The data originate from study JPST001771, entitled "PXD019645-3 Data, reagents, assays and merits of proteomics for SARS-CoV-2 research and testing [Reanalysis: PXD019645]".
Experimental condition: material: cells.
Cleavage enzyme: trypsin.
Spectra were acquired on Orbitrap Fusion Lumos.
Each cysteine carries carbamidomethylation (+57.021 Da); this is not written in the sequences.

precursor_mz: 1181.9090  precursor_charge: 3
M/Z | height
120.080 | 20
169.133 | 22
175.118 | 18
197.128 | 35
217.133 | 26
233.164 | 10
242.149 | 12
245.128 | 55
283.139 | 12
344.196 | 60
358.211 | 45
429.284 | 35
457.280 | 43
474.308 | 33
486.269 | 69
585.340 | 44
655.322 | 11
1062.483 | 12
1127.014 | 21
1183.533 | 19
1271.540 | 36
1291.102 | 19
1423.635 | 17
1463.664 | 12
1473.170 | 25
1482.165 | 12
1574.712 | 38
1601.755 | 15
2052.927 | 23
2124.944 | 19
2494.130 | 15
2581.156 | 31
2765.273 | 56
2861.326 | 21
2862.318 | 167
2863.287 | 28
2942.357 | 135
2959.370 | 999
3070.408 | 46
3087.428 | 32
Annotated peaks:
m/z 175.118: y1+
m/z 655.322: y5+
m/z 1271.540: y11+
m/z 1574.712: y13+
m/z 2052.927: y17+
m/z 1062.483: y18++
m/z 2765.273: y24+
m/z 2862.318: y25+
m/z 2959.370: y26+
m/z 3087.428: y27+
m/z 197.128: b2+
m/z 344.196: b3+
m/z 457.280: b4+
m/z 585.340: b5+
m/z 2942.357: y26-NH3+
m/z 3070.408: y27-NH3+
m/z 169.133: a2+
m/z 429.284: a4+
m/z 217.133: int(PF-CO)
m/z 242.149: int(LQ)
m/z 245.128: int(PF)
m/z 283.139: int(PGQ)
m/z 358.211: int(PFL)
m/z 486.269: int(PFLQ)
m/z 120.080: Imm-F
Rank 1: VPFLQPPGQSQLQASYVEFRPSQGCSPGYYR, 90%
Mods: only the fixed ones
Theoretical neutral mass: 3542.7041 Da
Error: +0.3 ppm
Intensity explained: 87%
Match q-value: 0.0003
Measured neutral mass: 3542.705 Da